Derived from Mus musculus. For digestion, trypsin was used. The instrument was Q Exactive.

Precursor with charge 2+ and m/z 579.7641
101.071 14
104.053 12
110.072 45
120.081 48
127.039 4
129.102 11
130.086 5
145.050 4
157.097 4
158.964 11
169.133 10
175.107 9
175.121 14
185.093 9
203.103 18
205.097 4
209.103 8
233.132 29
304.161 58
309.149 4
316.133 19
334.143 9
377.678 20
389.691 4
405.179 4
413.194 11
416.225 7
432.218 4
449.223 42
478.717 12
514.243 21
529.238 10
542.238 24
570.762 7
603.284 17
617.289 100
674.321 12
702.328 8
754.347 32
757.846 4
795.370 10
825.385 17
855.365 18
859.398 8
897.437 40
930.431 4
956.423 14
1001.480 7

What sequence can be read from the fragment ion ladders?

Precursor: m/z 579.7641; charge: 2+; neutral mass: 1157.514 Da.

Take water plus a proton (19.018) as the start and read the y series from the C-terminus:
y1 175.121: +156.103 = R
y2 304.161: +129.040 = E
y ion 617.289: +313.128 = residues not identified by this step
y ion 754.347: +137.058 = H
y ion 825.385: +71.038 = A
y ion 956.423: +131.038 = M
From the final y ion to the whole peptide (MH+): 202.10 = possibly T + T

The b-ion series, read from the N-terminus, with a start of 1.007 (one proton):
b2 203.103: +202.096 = a gap consistent with A + M, or C + V, or T + T
b3 334.143: +131.040 = M
b4 405.179: +71.036 = A
b5 542.238: +137.059 = H
b ion 855.365: +313.127 = residues not identified by this step
MH+ minus water minus the last b ion: 285.15 = a gap consistent with E + R, or V + W

Combined: [gap 202.096]MAH[gap 313.127]ER. These steps give only the mass of each gap.

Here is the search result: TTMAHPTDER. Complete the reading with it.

202.096 Da is TT, whose residues add up to 202.095.
313.127 Da is PTD, whose residues add up to 313.127.
The peptide's calculated mass is 1157.514 Da.

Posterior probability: 99%
Peak labels:
- 175.121: y1
- 304.161: y2
- 617.289: y5
- 309.149: y5^2
- 754.347: y6
- 377.678: y6^2
- 825.385: y7
- 413.194: y7^2
- 956.423: y8
- 478.717: y8^2
- 529.238: y9^2
- 203.103: b2
- 334.143: b3
- 405.179: b4
- 542.238: b5
- 855.365: b8
- 185.093: b2-H2O
- 316.133: b3-H2O
- 175.107: a2
- 514.243: a5
- 570.762: precursor-H2O^2
- 209.103: int AH
- 104.053: Imm-M
- 110.072: Imm-H